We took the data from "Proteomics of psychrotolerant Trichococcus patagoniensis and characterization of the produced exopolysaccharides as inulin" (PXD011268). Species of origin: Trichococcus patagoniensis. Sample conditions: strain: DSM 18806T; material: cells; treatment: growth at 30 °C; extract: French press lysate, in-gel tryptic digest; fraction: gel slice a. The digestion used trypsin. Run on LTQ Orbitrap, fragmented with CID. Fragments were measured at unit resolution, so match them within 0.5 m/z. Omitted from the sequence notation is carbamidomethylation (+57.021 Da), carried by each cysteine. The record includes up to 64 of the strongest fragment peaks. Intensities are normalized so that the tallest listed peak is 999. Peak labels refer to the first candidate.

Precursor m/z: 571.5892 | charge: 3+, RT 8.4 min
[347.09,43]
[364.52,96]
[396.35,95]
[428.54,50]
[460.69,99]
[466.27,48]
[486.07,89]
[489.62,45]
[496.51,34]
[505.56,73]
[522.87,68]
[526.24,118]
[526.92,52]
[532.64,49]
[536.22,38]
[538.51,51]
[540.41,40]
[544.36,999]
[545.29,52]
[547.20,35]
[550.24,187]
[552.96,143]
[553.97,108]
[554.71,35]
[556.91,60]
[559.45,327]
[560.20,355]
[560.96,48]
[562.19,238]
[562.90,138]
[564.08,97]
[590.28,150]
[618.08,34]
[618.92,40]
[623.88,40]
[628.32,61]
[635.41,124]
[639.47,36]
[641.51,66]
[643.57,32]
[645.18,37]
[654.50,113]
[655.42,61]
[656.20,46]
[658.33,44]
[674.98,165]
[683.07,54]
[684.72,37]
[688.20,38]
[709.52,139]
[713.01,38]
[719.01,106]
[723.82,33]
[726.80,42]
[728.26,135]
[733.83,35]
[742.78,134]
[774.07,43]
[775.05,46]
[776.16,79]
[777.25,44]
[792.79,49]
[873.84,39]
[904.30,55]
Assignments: y3 at 347.09 | y12+++ at 486.07 | y9++ at 526.24 | b9++ at 562.19 | y5 at 590.28 | y11++ at 654.50 | y12++ at 728.26 | y7 at 776.16 | y7 M+1 at 777.25 | y8 at 904.30
Sequence: QEM(ox)KEM(ox)QGENESLK, secure
Elemental formula: C67H113N19O29S2
Calculated mass: 1711.7393 Da
Error: +3.8 ppm
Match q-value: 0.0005
Protein match: Alanine--tRNA ligase (alaS, A0A2T5IR94)